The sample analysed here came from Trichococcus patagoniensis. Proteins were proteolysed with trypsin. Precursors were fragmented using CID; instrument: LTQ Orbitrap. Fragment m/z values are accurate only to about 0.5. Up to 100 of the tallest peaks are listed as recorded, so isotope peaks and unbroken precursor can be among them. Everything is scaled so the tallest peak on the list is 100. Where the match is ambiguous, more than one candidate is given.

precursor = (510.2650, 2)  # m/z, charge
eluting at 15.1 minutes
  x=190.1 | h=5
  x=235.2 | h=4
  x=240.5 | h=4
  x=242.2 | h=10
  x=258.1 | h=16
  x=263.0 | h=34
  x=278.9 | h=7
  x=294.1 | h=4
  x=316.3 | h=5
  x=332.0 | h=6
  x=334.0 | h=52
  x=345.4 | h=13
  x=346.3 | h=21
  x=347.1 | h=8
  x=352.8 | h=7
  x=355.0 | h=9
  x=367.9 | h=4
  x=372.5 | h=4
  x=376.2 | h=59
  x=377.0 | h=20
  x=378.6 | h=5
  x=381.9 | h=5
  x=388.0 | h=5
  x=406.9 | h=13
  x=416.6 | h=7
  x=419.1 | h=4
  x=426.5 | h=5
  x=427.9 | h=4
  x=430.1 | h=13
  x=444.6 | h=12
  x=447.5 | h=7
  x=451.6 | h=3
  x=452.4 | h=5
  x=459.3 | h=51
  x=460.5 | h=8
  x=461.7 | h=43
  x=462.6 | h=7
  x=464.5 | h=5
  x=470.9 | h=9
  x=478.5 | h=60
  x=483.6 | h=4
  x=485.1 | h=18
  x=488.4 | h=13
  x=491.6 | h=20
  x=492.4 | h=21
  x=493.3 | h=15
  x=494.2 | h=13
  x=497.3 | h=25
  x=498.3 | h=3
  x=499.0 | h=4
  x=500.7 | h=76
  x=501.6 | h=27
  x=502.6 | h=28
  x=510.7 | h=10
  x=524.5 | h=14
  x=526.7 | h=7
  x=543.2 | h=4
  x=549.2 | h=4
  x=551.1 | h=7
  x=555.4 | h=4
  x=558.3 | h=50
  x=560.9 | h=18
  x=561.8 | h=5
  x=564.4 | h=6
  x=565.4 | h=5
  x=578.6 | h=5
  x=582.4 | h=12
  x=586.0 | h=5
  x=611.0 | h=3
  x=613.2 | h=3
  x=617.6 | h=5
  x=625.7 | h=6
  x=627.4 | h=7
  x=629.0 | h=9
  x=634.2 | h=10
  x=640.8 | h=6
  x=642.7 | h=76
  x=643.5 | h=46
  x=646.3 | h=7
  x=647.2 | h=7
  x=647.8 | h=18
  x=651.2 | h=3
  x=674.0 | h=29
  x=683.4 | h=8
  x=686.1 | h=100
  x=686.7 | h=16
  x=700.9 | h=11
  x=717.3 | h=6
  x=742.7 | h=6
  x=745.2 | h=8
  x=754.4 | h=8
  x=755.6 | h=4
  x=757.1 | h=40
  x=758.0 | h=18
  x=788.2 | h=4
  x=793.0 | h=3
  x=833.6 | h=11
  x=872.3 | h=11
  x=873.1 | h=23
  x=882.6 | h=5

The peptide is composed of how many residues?
Length: 10 residues.

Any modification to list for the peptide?
Yes. Mods: oxidation on M1.

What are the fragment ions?
459.3 -> y4, 558.3 -> y5, 629.0 -> y6, 686.1 -> y7, 757.1 -> y8, 872.3 -> y9, 263.0 -> b2, 334.0 -> b3, 461.7 -> b5, 560.9 -> b6, 674.0 -> b7, 745.2 -> b8, 873.1 -> b9, 460.5 -> y4 isotope, 462.6 -> b5 isotope, 561.8 -> b6 isotope, 758.0 -> y8 isotope

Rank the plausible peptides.
M(ox)DAGAVLAQK
Chance of being right: 0.99
Could also be: n/a

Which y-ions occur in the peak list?
y4, y5, y6, y7, y8 and y9.

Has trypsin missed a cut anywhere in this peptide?
None.